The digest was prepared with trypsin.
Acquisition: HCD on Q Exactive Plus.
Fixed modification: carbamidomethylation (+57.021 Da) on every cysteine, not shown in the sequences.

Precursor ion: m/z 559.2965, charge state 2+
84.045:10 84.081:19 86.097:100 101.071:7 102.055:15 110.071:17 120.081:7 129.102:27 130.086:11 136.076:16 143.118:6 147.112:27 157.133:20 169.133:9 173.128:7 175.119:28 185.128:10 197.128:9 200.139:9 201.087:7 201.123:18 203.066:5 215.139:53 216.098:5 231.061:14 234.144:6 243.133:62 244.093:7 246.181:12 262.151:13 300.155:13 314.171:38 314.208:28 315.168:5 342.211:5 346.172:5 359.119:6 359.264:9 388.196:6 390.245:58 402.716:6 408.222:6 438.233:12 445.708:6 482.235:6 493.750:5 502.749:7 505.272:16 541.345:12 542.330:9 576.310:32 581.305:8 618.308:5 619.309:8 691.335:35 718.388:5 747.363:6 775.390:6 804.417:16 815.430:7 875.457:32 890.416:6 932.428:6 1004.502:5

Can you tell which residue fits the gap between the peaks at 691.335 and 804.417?
The gap amounts to 113.082; the matching residue is leucine or isoleucine (L/I) at residue mass 113.084.

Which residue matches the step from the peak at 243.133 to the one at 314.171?
The difference is 71.038, which corresponds to alanine (A), residue mass 71.037.

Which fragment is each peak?
86.097 → imm(L/I)
243.133 → b2
390.245 → y3
215.139 → a2
314.171 → b3
691.335 → y6
875.457 → y8
576.310 → y5
147.112 → y1
129.102 → y1-H2O
157.133 → internal AL-CO
84.081 → imm(K-NH3)
804.417 → y7
505.272 → y4
102.055 → imm(E)
300.155 → internal ALD
438.233 → y8++
130.086 → y1-NH3
185.128 → internal AL
84.045 → imm(E-H2O)
201.087 → internal EA
502.749 → y9++
402.716 → y7++
203.066 → internal N(+0.98)S
1004.502 → y9
493.750 → y9-H2O++
346.172 → y6++

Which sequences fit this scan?
LEALDAN(+0.98)SRK (confidence 99%)

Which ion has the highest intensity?
The identity of the m/z 86.097 peak is imm(L/I): the immonium ion of leucine or isoleucine.